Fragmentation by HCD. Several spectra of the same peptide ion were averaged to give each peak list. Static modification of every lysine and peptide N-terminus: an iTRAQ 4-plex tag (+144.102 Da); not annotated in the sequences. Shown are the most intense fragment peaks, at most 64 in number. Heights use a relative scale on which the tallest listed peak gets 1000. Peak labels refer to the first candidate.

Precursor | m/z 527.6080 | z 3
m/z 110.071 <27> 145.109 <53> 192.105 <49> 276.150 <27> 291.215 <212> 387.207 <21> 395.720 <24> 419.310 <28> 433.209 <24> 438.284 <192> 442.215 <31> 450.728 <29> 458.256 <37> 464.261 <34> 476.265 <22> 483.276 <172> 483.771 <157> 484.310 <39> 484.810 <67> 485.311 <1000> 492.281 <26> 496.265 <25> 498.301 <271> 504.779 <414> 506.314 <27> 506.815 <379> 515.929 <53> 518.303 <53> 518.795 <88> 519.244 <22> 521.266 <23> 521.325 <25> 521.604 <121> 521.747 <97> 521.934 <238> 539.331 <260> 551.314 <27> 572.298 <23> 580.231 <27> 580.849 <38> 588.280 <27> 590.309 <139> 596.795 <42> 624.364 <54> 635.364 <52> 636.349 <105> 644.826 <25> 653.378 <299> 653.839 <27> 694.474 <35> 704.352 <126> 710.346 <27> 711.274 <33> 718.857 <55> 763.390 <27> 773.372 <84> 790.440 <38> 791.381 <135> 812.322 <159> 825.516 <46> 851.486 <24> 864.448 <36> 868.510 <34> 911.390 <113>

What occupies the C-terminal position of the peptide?
It is lysine (K).

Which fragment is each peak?
291.215 [y1+]; 438.284 [y2+]; 539.331 [y3+]; 653.378 [y4+]; 790.440 [y5+]; 395.720 [y5++]; 596.795 [y9++]; 276.150 [b1+]; 476.265 [b3+]; 590.309 [b4+]; 704.352 [b5+]; 791.381 [b6+]; 521.747 [b8++]; 521.325 [y3-H2O+]; 635.364 [y4-H2O+]; 636.349 [y4-NH3+]; 387.207 [y5-NH3++]; 588.280 [y9-NH3++]; 644.826 [y10-NH3++]; 458.256 [b3-H2O+]; 572.298 [b4-H2O+]; 773.372 [b6-H2O+]; 763.390 [a6+]; 521.604 [precursor-H2O+++]; 521.934 [precursor-NH3+++]; 110.071 [immonium H]; 145.109 [cleaved tag]

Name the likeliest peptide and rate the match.
MLSNNSHNTFK [0.99]

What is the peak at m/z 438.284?
The identity of the m/z 438.284 peak is y2+: the last 2 residues (FK), charge 1+.

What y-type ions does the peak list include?
y1, y2, y3, y4, y5 and y9.

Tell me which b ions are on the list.
b1, b3, b4, b5, b6 and b8.